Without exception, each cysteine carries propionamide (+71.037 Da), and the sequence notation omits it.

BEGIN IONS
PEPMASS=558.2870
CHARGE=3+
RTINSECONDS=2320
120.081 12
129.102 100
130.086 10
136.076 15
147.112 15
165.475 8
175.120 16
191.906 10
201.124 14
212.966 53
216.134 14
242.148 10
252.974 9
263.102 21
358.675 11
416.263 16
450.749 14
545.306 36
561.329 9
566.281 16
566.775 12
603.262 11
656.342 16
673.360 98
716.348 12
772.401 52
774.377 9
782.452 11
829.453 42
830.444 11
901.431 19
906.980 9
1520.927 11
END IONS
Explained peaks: 673.360 [y5], 829.453 [y7], 545.306 [y4], 901.431 [b8], 656.342 [y5-NH3], 175.120 [y1], 416.263 [y3], 216.134 [b2], 716.348 [b6], 603.262 [b5], 358.675 [b6²⁺], 242.148 [internal LQ]
ID: SKEEELQGVQEQLR [almost certain]
Calculated monoisotopic mass: 1671.8428 Da
Matched intensity: 42%
Bond coverage: 9 of 13
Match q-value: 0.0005
Source protein: GRIP1 associated protein 1 (GRIPAP1, A0A3Q1N3E6)
Location: 601-614
Organism: Bos taurus
Neutral mass: 1671.839 Da

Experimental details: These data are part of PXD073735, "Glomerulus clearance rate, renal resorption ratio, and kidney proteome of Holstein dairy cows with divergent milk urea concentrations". Origin (species): Bos taurus. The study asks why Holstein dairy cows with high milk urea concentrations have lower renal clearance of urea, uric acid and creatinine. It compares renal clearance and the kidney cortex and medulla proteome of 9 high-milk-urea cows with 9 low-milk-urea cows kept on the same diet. Digestion enzyme: trypsin. Run on Q Exactive HF.